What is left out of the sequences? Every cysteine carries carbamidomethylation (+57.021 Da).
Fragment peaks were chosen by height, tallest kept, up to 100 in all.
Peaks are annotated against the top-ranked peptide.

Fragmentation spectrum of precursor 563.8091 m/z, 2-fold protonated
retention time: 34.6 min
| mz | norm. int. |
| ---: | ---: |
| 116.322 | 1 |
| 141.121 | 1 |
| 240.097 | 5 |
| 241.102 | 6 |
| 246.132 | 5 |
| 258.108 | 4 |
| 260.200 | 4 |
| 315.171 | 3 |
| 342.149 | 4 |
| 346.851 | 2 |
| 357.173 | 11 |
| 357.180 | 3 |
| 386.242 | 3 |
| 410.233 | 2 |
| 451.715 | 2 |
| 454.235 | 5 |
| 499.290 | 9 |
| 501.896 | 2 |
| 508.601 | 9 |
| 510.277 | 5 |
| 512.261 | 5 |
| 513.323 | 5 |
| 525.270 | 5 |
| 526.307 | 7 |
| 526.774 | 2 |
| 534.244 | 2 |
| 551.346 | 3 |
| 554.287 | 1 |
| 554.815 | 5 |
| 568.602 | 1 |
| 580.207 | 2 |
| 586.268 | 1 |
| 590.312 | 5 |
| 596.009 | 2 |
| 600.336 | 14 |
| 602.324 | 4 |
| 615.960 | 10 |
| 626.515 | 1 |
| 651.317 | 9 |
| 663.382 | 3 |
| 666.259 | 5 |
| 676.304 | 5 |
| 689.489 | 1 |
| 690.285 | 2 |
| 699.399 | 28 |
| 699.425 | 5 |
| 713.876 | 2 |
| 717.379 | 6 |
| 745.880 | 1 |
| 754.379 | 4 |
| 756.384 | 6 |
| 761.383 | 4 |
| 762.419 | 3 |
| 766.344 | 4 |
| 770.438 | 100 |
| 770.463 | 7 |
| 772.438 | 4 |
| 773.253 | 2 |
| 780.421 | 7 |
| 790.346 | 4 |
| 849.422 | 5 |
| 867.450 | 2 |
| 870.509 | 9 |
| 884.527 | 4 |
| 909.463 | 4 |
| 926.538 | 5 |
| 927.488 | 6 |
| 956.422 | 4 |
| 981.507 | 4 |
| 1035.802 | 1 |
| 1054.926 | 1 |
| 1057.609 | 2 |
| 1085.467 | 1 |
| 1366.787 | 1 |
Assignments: 770.438 y7; 499.290 y9++; 357.180 b3; 454.235 b4; 780.421 b7; 909.463 b8; 762.419 b7-H2O
Suggested sequence: EVQPLVNEAK
Chance of being right: 0.80
Precursor neutral mass: 1125.604 Da

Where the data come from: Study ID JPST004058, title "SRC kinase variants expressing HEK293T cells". Taxonomy: Homo sapiens. Recorded for this sample: strain: HEK293T; material: cell lysate; extract: TiO2 phosphopeptide enrichment. Enzyme used for proteolysis: trypsin.